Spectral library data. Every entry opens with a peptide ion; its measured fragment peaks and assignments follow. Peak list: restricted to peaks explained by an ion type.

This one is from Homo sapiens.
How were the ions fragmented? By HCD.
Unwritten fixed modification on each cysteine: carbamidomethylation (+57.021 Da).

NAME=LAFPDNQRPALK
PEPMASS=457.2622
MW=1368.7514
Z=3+
"mass","intensity [%]","annotation"
"120.082","40","immonium F"
"129.103","8","y(1)-H2O"
"130.087","4","y(1)-NH3"
"147.114","9","y(1)"
"157.135","26","a(2)"
"185.093","2","internal PD-CO"
"185.130","19","b(2)"
"191.119","10","internal AF-CO"
"213.089","4","internal PD"
"219.115","1","internal AF"
"260.199","5","y(2)"
"346.865","4","y(9)+++"
"395.887","4","y(10)+++"
"413.752","9","y(7)++"
"428.290","6","y(4)"
"471.264","8","y(8)++"
"510.787","5","y(9)-H2O++"
"511.280","10","y(9)-NH3++"
"519.792","100","y(9)++"
"584.398","2","y(5)"
"584.817","5","y(10)-NH3++"
"593.327","42","y(10)++"
"628.846","7","y(11)++"
"712.453","1","y(6)"
"826.494","9","y(7)"
"941.527","12","y(8)"
"1038.578","13","y(9)"
Estimated confidence: firm, 99%

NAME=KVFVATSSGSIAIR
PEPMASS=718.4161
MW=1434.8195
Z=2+
"mass","intensity [%]","annotation"
"120.081","4","immonium F"
"175.119","9","y(1)"
"200.175","6","a(2)"
"210.159","6","b(2)-H2O"
"211.144","3","b(2)-NH3"
"219.149","11","internal VF-CO"
"228.170","11","b(2)"
"247.144","15","internal VF"
"288.203","2","y(2)"
"318.181","3","internal FVA"
"346.212","4","internal VFV"
"347.245","4","a(3)"
"357.227","9","b(3)-H2O"
"358.213","2","b(3)-NH3"
"359.240","3","y(3)"
"375.238","12","b(3)"
"419.227","2","internal FVAT"
"446.315","13","a(4)"
"456.295","2","b(4)-H2O"
"457.284","3","b(4)-NH3"
"474.306","14","b(4)"
"517.351","7","a(5)"
"545.345","14","b(5)"
"559.353","2","y(5)"
"616.376","12","y(6)"
"618.398","3","a(6)"
"628.377","4","b(6)-H2O"
"646.388","5","b(6)"
"703.409","17","y(7)"
"709.408","8","parent-H2O++"
"709.910","12","parent-NH3++"
"715.413","1","b(7)-H2O"
"733.423","3","b(7)"
"790.440","35","y(8)"
"873.479","3","y(9)-H2O"
"891.488","64","y(9)"
"944.517","5","y(10)-H2O"
"962.525","100","y(10)"
"1043.584","1","y(11)-H2O"
"1044.581","1","y(11)-H2O 13C"
"1061.594","43","y(11)"
"1148.625","2","b(12)"
"1190.660","3","y(12)-H2O"
"1208.662","73","y(12)"
"1307.732","18","y(13)"
Estimated confidence: firm, 99%

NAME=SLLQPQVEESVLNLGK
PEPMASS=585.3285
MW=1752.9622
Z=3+
"mass","intensity [%]","annotation"
"129.102","35","y(1)-H2O"
"130.086","16","y(1)-NH3"
"147.113","45","y(1)"
"159.113","18","y(3)++"
"173.128","100","a(2)"
"198.123","14","internal QP-CO"
"201.123","82","b(2)"
"204.134","36","y(2)"
"226.118","86","internal QP"
"228.134","28","internal QV"
"242.150","39","internal LQ"
"314.207","32","b(3)"
"317.218","34","y(3)"
"325.187","46","internal PQV"
"414.234","23","y(4)-NH3"
"431.261","45","y(4)"
"442.266","26","b(4)"
"454.229","23","internal PQVE"
"544.345","78","y(5)"
"583.272","14","internal PQVEE"
"643.413","24","y(6)"
"667.377","18","b(6)"
"730.444","33","y(7)"
"859.487","32","y(8)"
"988.526","30","y(9)"
"1087.599","15","y(10)"
Estimated confidence: firm, 99%

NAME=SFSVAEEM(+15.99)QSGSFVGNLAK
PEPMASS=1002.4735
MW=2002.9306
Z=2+
"mass","intensity [%]","annotation"
"129.102","4","y(1)-H2O"
"147.113","18","y(1)"
"207.113","7","a(2)"
"218.150","31","y(2)"
"235.108","9","b(2)"
"304.130","21","b(3)-H2O"
"322.140","19","b(3)"
"331.234","16","y(3)"
"403.199","31","b(4)-H2O"
"421.208","10","b(4)"
"445.278","16","y(4)"
"474.235","21","b(5)-H2O"
"492.246","12","b(5)"
"502.298","100","y(5)"
"601.366","33","y(6)"
"603.279","11","b(6)-H2O"
"621.290","17","b(6)"
"732.318","11","b(7)-H2O"
"748.433","22","y(7)"
"750.326","13","b(7)"
"756.854","4","y(14)++"
"792.372","34","y(15)++"
"835.465","15","y(8)"
"841.909","16","y(16)++"
"876.411","3","y(17)-H2O++"
"876.908","4","y(17)-NH3++"
"879.352","4","b(8)-H2O"
"885.425","31","y(17)++"
"892.493","47","y(9)"
"897.368","9","b(8)"
"970.471","17","parent-CH4SO++"
"979.523","56","y(10)"
"993.470","36","parent-H2O++"
"1025.425","13","b(9)"
"1090.549","7","y(11)-NH3"
"1094.448","4","b(10)-H2O"
"1107.577","32","y(11)"
"1112.457","13","b(10)"
"1151.462","3","b(11)-H2O"
"1238.500","4","b(12)-H2O"
"1254.622","36","y(12)"
"1383.662","41","y(13)"
"1403.586","8","b(13)"
"1484.640","13","b(14)-H2O"
"1502.651","22","b(14)"
"1512.701","43","y(14)"
"1583.731","32","y(15)"
"1786.795","9","b(17)"
Estimated confidence: firm, 99%

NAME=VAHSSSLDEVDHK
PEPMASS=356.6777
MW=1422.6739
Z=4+
"mass","intensity [%]","annotation"
"110.072","92","immonium H"
"129.103","13","y(1)-H2O"
"130.087","10","y(1)-NH3"
"147.113","13","y(1)"
"173.129","21","internal SL-CO"
"181.109","20","internal AH-CO"
"183.114","13","internal SL-H2O"
"201.125","10","internal SL"
"209.104","92","internal AH"
"217.083","22","internal DE-CO"
"225.099","23","internal HS"
"229.120","11","internal LD"
"245.078","28","internal DE"
"249.638","10","y(4)++"
"253.094","56","internal DH"
"266.162","43","y(2)-H2O"
"284.173","100","y(2)"
"296.135","21","internal AHS"
"305.154","46","y(5)-H2O++"
"308.173","18","b(3)"
"352.163","13","internal VDH"
"371.674","16","y(6)++"
"381.193","21","y(3)-H2O"
"399.201","62","y(3)"
"418.532","9","y(11)+++"
"442.209","17","y(12)+++"
"480.260","14","y(4)-H2O"
"481.206","13","internal EVDH"
"498.269","51","y(4)"
"551.261","27","b(6)-H2O"
"569.270","20","b(6)"
"609.303","28","y(5)-H2O"
"627.313","38","y(5)"
"724.330","21","y(6)-H2O"
"742.340","74","y(6)"
"797.380","13","b(8)"
Estimated confidence: firm, 99%